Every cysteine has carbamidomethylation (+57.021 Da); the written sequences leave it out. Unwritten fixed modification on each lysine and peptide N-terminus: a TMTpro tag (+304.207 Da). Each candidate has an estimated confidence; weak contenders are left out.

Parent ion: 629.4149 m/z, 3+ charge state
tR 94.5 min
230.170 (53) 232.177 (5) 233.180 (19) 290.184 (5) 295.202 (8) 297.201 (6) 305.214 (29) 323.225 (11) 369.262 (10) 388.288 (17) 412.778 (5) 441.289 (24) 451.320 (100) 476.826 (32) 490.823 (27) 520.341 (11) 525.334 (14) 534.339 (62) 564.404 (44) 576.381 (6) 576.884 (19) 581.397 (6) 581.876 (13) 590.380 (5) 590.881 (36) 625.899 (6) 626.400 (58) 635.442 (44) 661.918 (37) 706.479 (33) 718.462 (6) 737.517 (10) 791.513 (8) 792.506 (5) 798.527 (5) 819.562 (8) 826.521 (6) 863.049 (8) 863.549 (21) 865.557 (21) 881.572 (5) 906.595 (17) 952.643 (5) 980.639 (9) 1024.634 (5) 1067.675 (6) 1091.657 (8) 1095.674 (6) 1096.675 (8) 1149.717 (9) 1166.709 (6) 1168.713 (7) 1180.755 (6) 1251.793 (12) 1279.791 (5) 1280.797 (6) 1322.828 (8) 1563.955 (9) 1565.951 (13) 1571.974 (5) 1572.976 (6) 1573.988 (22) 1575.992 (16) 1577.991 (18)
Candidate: KSGSVVRLK
How sure: 0.55
Alternative assignments: KSGVSVRLK (0.35)
Labelled peaks under the best match:
whole tag 305.214
b1++ 369.262
b2++ 412.778
b3++ 441.289
y1 451.320
b5-H2O++ 525.334
b5++ 534.339
y2 564.404
b7++ 661.918
b8++ 718.462
b1 737.517
b3 881.572
b5 1067.675
y8 1149.717
b7 1322.828

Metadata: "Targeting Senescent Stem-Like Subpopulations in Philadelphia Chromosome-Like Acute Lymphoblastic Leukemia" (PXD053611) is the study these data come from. Organism of origin: Mus musculus. Digestion was done with trypsin. Setup: Q Exactive HF, HCD.